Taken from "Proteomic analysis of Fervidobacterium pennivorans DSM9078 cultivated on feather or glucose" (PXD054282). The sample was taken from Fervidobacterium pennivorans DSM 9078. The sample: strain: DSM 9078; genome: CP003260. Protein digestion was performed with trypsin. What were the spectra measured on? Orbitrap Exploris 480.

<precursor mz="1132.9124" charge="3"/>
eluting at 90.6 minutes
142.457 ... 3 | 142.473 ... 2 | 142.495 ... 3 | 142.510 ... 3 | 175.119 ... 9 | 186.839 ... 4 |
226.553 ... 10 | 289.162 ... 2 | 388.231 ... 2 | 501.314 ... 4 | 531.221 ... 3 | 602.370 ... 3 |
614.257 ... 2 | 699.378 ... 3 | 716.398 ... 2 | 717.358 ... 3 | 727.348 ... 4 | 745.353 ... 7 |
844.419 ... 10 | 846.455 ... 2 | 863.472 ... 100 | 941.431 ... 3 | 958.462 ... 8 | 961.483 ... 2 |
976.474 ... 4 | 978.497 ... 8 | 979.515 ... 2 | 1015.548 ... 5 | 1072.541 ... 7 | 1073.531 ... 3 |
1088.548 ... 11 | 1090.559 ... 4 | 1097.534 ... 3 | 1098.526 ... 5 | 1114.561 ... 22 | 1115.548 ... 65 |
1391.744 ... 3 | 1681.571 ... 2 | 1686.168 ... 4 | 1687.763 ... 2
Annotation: 175.119 -> y_1 +R; 1015.548 -> y_9; 961.483 -> y_16^2; 1090.559 -> b_18^2
Match: EIPHPNTVEHHIAWIELYAMPEGAPYILR
Chance of being right: 0.60
Observed mass: 3395.715 Da